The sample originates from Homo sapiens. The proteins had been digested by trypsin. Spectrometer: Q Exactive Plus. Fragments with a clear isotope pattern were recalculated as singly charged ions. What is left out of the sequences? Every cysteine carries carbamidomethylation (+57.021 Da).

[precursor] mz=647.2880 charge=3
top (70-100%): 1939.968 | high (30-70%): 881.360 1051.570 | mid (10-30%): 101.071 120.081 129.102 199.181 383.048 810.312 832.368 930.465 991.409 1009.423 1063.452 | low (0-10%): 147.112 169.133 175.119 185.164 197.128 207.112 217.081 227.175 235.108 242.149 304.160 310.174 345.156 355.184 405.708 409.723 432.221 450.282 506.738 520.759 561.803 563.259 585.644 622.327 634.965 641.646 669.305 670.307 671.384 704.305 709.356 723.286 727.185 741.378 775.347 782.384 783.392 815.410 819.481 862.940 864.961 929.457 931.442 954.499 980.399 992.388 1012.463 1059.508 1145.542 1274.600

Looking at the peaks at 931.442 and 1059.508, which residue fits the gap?
Gap of 128.066 observed, consistent with residue mass 128.059 for glutamine (Q).

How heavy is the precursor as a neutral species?
It is 1938.842 Da, since (m/z − 1.00728) × 3 gives that value.

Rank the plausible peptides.
LLCGMEAGVQASCMQER
Match confidence: 99%

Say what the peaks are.
175.119 = y1, 304.160 = y2, 432.221 = y3, 563.259 = y4, 723.286 = y5, 810.312 = y6, 881.360 = y7, 1009.423 = y8, 227.175 = b2, 704.305 = b6, 775.347 = b7, 832.368 = b8, 931.442 = b9, 1059.508 = b10, 991.409 = y8-H2O, 992.388 = y8-NH3, 199.181 = a2, 101.071 = immonium Q

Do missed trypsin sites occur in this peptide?
No site was missed.